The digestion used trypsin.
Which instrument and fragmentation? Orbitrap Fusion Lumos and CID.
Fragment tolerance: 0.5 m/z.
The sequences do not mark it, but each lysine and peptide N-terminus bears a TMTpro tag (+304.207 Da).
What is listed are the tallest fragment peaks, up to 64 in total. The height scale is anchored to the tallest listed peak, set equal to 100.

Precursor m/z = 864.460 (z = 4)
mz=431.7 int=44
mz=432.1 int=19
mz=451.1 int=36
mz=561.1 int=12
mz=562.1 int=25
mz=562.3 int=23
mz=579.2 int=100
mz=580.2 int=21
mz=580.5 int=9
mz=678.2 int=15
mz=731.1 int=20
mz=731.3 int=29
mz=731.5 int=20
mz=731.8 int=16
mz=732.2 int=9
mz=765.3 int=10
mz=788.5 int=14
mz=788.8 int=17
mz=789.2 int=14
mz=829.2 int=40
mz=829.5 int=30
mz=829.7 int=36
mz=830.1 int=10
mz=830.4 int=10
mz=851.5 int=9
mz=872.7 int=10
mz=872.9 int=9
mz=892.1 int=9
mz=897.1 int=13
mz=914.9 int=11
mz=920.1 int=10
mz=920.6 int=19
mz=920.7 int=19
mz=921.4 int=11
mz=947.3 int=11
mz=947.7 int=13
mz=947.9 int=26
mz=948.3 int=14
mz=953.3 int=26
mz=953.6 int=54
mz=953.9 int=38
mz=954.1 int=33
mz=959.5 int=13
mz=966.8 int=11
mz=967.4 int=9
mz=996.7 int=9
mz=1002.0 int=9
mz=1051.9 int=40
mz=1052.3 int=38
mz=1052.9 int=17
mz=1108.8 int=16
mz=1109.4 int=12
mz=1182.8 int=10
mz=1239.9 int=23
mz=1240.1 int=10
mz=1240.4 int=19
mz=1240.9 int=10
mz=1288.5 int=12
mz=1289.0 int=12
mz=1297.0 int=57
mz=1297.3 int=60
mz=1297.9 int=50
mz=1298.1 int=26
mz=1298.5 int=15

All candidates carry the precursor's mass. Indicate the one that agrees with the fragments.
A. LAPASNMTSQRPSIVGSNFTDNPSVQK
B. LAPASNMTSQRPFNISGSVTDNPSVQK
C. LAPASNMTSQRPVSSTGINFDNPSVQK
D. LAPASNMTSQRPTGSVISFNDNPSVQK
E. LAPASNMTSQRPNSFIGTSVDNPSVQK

Answer: C (LAPASNMTSQRPVSSTGINFDNPSVQK).

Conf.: 99%
Marked peaks: y2 (579.2), b22²⁺ (1297.3), b18²⁺ (1051.9), b13²⁺ (829.2), y1 (451.1), y2 isotope (580.2), b11²⁺ (731.5), b21²⁺ (1240.4), y6-NH3 (959.5), b19²⁺ (1109.4), b20²⁺ (1182.8), b16²⁺ (967.4), b14²⁺ (872.9)